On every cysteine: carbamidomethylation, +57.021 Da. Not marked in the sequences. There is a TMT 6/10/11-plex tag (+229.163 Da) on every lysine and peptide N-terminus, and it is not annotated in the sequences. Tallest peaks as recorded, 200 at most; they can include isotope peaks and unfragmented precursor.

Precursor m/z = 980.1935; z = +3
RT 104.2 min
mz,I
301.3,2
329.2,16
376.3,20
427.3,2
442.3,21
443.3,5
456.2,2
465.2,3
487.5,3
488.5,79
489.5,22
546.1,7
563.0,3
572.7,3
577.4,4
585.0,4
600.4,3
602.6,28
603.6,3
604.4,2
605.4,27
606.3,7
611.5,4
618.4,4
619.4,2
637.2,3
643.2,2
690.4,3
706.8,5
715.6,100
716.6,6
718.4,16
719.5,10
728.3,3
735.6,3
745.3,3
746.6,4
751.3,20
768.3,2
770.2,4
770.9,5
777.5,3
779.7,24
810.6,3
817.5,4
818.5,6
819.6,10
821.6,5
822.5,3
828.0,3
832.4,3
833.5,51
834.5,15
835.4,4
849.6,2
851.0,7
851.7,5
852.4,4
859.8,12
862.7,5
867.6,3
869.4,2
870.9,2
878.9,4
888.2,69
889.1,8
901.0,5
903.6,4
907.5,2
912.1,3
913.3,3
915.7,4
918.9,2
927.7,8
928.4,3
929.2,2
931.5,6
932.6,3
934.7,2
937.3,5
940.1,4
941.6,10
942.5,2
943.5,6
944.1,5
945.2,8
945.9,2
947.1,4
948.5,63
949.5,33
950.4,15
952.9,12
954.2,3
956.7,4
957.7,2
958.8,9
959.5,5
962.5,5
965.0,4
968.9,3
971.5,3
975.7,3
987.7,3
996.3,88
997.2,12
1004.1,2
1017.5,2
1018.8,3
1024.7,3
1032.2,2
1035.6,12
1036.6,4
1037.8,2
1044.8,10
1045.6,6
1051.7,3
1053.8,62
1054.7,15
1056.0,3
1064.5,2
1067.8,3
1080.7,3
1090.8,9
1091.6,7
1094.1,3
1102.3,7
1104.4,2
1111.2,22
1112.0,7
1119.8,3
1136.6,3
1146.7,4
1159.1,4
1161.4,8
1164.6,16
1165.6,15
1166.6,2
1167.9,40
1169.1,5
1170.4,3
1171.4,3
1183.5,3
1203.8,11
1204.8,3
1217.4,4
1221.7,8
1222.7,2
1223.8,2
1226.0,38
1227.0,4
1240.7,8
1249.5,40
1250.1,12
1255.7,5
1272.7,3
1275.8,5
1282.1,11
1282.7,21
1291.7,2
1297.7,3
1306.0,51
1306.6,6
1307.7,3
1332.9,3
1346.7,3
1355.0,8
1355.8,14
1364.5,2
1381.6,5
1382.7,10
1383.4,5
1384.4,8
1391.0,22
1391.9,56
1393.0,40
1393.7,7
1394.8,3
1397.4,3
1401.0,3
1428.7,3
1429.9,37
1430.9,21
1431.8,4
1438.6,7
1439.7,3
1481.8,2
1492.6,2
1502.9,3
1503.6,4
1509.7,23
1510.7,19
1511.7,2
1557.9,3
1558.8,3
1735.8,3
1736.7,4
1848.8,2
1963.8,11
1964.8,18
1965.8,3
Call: VLYLDDSEGCGAPELDKEIK
Conf.: almost certain, 99%
Molecular formula: C121[13C]12H215N26[15N]3O42S; Share of listed intensity explained: 59%; From protein: Protein Tob2 (TOB2, Q14106); Residues: 111-130; Protein's organism: Homo sapiens; Measured neutral mass: 2937.559 Da
Assignments:
b1: 329.2
y1: 376.3
b2: 442.3
b2 iso1: 443.3
y4^2+: 488.5
a3: 577.4
y6^2+: 602.6
b3: 605.4
b3 iso1: 606.3
y3: 618.4
y3 iso1: 619.4
y8^2+: 715.6
b4: 718.4
y10^2+: 779.7
b5: 833.5
b5 iso1: 834.5
y11^2+: 859.8
y12^2+: 888.2
b6: 948.5
b6 iso1: 949.5
y13^2+: 952.9
y4: 975.7
y14^2+: 996.3
b7-18: 1017.5
b7: 1035.6
b7 iso1: 1036.6
y15^2+: 1053.8
y5: 1090.8
y5 iso1: 1091.6
y16^2+: 1111.2
b8: 1164.6
y17^2+: 1167.9
y6: 1203.8
y6 iso1: 1204.8
b9: 1221.7
b9 iso1: 1222.7
b18^2+: 1226.0
y18^2+: 1249.5
b19^2+: 1282.1
y19^2+: 1306.0
y7: 1332.9
b10: 1381.6
y8: 1429.9
y8 iso1: 1430.9
b11: 1438.6
b11 iso1: 1439.7
b12: 1509.7
b12 iso1: 1510.7
y10: 1557.9
y10 iso1: 1558.8
b14: 1735.8
b14 iso1: 1736.7
b16: 1963.8

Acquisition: Taxon: Homo sapiens. Sample details: fraction: 2. The proteins were cleaved with trypsin. Setup: Orbitrap Fusion Lumos, CID. Low-resolution MS/MS; allow 0.5 m/z on fragment masses.